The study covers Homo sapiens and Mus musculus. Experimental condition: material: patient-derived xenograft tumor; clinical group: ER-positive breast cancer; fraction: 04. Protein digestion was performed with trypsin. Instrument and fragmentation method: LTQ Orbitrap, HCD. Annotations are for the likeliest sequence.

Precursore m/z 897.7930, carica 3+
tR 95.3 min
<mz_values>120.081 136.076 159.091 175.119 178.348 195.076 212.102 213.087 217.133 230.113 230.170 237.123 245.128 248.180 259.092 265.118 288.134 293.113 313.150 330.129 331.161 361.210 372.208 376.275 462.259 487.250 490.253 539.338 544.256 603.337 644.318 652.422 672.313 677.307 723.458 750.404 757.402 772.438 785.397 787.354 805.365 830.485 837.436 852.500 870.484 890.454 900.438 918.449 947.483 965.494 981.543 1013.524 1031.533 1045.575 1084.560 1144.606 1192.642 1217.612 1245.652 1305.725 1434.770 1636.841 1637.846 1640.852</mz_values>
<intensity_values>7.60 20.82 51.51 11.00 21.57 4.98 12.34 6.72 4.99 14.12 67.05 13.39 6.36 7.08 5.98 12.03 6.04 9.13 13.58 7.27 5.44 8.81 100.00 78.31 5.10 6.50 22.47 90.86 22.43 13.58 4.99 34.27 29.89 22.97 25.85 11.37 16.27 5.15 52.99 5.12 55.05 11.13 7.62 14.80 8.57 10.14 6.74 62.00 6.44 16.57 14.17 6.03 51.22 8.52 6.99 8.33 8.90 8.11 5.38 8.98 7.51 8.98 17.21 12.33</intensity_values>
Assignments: imm(Y) at 136.076; imm(W) at 159.091; int. TQ-H2O at 212.102; int. TQ at 230.113; cleaved tag at 230.170; int. TY-CO at 237.123; int. EE at 259.092; int. TY at 265.118; int. WT at 288.134; int. YE at 293.113; int. TQT-H2O at 313.150; int. EEA at 330.129; int. TQT at 331.161; y1 at 376.275; b2-H2O at 487.250; y2 at 539.338; y3 at 652.422; b4 at 677.307; y4 at 723.458; b5-H2O at 787.354; b5 at 805.365; y5 at 852.500; a6 at 890.454; b6-H2O at 900.438; b6 at 918.449; y6 at 981.543; b7-H2O at 1013.524; b7 at 1031.533; y7 at 1144.606; b8 at 1217.612; y8 at 1245.652
Candidate sequences: {"[TMT6plex]-GW[Dioxidation]GDQLIWTQTYEEALYK[TMT6plex]": "85%"}
Mods: a TMT 6/10/11-plex tag on the N-terminus, dioxidation on W2 and a TMT 6/10/11-plex tag on K18; Explained intensity: 60%; Bonds covered: 13 of 17; Source protein: Anterior gradient protein 2 homolog (AGR2, O95994); Residues: 47-64; Residues the ladder does not order: G1-D4, T9-Q10